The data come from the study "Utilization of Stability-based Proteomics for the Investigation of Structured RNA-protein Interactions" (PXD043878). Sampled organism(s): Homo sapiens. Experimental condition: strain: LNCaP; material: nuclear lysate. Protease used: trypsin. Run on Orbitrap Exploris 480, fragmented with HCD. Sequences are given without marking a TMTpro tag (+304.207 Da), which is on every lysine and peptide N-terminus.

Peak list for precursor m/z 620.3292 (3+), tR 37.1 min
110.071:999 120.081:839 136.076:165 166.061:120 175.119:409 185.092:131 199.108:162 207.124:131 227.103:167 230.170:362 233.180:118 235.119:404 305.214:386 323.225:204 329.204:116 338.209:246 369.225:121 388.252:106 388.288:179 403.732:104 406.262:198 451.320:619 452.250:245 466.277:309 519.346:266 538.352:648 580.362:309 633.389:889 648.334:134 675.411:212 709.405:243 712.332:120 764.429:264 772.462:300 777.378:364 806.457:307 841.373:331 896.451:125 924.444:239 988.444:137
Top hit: M(+15.99)MEEFVPHSK
Certainty: very likely, 95%
Mods: oxidation on M1
Chemical formula: C70[13C]14H133N15[15N]4O23S2
Calculated monoisotopic mass: 1857.9614 Da
Precursor error: +2.3 ppm
Intensity explained: 55%
Backbone bonds with an ion: 8 of 9
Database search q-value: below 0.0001
Protein: Nck-associated protein 1 (NCKAP1, Q9Y2A7)
Protein positions: 192-201
Protein's organism: Homo sapiens
Observed mass: 1857.966 Da
Peak annotations:
110.071 999 immonium H
120.081 839 immonium F
136.076 165 none
166.061 120 none
175.119 409 none
185.092 131 none
199.108 162 none
207.124 131 int(PH-CO)
227.103 167 none
230.170 362 none
233.180 118 none
235.119 404 int(PH)
305.214 386 tag ion
323.225 204 none
329.204 116 y3-H2O++
338.209 246 y3++
369.225 121 none
388.252 106 none
388.288 179 none
403.732 104 none
406.262 198 none
451.320 619 y1
452.250 245 b1
466.277 309 none
519.346 266 none
538.352 648 y2
580.362 309 none
633.389 889 none
648.334 134 b3-CH4SO
675.411 212 y3
709.405 243 none
712.332 120 b3
764.429 264 none
772.462 300 y4
777.378 364 b4-CH4SO
806.457 307 none
841.373 331 b4
896.451 125 none
924.444 239 b5-CH4SO
988.444 137 b5